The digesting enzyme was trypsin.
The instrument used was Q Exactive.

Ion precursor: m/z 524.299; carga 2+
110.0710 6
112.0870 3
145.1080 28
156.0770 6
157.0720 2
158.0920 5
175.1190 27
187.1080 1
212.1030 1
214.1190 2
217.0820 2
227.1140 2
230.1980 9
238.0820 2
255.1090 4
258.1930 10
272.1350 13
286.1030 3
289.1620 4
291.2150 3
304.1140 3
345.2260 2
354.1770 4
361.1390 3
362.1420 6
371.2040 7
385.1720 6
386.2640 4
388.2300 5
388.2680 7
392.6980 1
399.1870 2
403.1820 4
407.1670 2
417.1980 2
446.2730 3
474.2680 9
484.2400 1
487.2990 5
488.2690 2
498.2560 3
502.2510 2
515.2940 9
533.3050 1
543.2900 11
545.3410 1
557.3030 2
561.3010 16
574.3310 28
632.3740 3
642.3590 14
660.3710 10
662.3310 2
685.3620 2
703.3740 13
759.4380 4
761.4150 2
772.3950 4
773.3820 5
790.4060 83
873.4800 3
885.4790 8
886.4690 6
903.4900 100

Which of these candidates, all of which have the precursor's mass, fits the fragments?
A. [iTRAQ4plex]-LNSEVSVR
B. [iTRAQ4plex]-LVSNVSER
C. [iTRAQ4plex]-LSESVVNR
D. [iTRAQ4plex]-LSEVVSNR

Selected: C, [iTRAQ4plex]-LSESVVNR. Matching b and y ions: 4 for A, 4 for B, 14 for C and 10 for D.

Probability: 99%
Annotation:
mz,ion
790.41,y7
574.33,y5
145.11,intact tag
175.12,y1
561.30,b4
642.36,b5-18
272.14,y2-17
703.37,y6
543.29,b4-18
660.37,b5
258.19,b1
515.29,precursor-18^2+
230.20,a1
474.27,b3
371.20,y3-17
487.30,y4
773.38,y7-17
158.09,y1-17
388.23,y3
759.44,b6
289.16,y2
772.40,y7-18
403.18,internal-SESV
304.11,internal-SES
632.37,a5
873.48,b7
446.27,a3
286.10,internal-SES-18
112.09,imm R-17
345.23,b2
685.36,y6-18
217.08,internal-SE
214.12,internal-VN
557.30,y5-17
533.31,a4
187.11,internal-SV